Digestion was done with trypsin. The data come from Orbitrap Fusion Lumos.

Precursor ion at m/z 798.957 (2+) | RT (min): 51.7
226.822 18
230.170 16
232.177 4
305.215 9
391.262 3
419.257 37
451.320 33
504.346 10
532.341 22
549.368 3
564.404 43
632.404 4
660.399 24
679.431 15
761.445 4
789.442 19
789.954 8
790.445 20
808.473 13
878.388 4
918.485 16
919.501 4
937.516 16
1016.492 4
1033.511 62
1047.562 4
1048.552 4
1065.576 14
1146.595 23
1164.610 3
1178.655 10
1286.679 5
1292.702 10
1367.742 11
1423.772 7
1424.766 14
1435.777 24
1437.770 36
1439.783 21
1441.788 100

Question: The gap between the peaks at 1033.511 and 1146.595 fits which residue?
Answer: Measured gap 113.084 versus residue mass 113.084: a match to leucine or isoleucine (L/I).

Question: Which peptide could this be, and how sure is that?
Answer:
1. [+304.2071]-NLQEEDIK[+304.2071] (prob. 99%)

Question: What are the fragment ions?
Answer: y1 at 451.320 | y2 at 564.404 | y3 at 679.431 | y4 at 808.473 | y5 at 937.516 | y6 at 1065.576 | y7 at 1178.655 | b1 at 419.257 | b2 at 532.341 | b3 at 660.399 | b4 at 789.442 | b5 at 918.485 | b6 at 1033.511 | b7 at 1146.595 | y5-18 at 919.501 | y6-18 at 1047.562 | y6-17 at 1048.552 | b6-17 at 1016.492 | a1 at 391.262 | a2 at 504.346 | a3 at 632.404 | a4 at 761.445 | prec-18^2+ at 789.954 | prec-17^2+ at 790.445 | cleaved tag at 305.215

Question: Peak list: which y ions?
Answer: y1, y2, y3, y4, y5, y6 and y7.

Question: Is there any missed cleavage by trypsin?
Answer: Zero missed sites.

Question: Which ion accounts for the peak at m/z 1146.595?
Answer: m/z 1146.595 is identified as b7, representing the first 7 residues (NLQEEDI), charge 1+.